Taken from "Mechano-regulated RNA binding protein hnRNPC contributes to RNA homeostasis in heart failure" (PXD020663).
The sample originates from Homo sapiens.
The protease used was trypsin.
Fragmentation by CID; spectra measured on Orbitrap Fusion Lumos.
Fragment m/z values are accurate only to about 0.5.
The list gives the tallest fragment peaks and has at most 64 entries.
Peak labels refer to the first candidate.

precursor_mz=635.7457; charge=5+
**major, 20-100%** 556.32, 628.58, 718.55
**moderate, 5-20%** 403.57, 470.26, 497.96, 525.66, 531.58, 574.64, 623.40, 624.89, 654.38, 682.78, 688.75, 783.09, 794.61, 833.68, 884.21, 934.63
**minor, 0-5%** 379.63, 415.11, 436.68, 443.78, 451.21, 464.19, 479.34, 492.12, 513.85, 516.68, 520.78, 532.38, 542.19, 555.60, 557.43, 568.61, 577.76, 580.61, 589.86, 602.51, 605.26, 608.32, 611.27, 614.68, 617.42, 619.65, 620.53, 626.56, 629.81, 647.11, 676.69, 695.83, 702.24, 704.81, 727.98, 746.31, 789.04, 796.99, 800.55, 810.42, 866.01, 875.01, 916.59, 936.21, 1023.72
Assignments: {"y4": 556.32, "y12(2+)": 718.55, "y16(2+)": 934.63, "y14(2+)": 833.68, "y16(3+)": 623.40, "y13(2+) or y22(3+)": 783.09, "b11(2+)": 654.38, "y18(3+)": 688.75, "y15(2+)": 884.21, "y4 iso1": 557.43}
First choice: [TMTpro]-AHNMAGPGAPVTTTEPVTVQEILQRPR (99%)
Modified residues: a TMTpro tag on the N-terminus; Formula: C131[13C]7H229N39[15N]2O42S; Precursor error: -0.6 ppm; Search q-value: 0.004; Protein: Myosin-binding protein C, cardiac-type (MYBPC3, Q14896); Taxon: Homo sapiens; Stretches of unproven order: A1-A9, P10-V11, T14-E15, P16-L23, Q24-R27